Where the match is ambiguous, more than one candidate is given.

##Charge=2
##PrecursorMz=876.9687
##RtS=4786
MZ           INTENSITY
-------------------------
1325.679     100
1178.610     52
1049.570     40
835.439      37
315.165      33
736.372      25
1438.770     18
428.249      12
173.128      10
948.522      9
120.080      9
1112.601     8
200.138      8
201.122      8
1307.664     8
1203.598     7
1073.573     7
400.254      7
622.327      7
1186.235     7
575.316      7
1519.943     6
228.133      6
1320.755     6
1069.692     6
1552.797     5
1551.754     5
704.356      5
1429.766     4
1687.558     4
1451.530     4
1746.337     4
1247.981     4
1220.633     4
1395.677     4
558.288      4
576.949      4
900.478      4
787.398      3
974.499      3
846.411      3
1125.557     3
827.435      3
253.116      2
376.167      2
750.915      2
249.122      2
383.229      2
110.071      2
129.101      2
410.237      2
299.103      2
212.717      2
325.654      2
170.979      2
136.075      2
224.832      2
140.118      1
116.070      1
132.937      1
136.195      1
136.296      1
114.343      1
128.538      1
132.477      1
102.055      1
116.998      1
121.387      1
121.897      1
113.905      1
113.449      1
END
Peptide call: SLNIFETIVNNRVFS
How sure: near certain
Mods: none | Monoisotopic mass: 1751.9206 Da | Error: +1.3 ppm | Matched intensity: 76% | Backbone bonds with an ion: 10 of 14 | Organism: Bos taurus | Stretches of unproven order: S1-L2, N11-V13, F14-S15
What each peak is: imm(E) = 102.06, imm(F) = 120.08, a2 = 173.13, internal LN-28 = 200.14, b2 = 201.12, internal LN = 228.13, y2 = 253.12, b3 = 315.17, a4 = 400.25, b4-18 = 410.24, b4 = 428.25, b5-17 = 558.29, b5 = 575.32, y5 = 622.33, b6 = 704.36, y6 = 736.37, b13^2 = 750.92, b7-18 = 787.40, y7 = 835.44, b8-18 = 900.48, y8 = 948.52, y9 = 1049.57, y10 = 1178.61, y11-18 = 1307.66, y11 = 1325.68, y12 = 1438.77, y13 = 1552.80

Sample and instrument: Source species: Bos taurus. The peptides were analyzed without enzymatic digestion.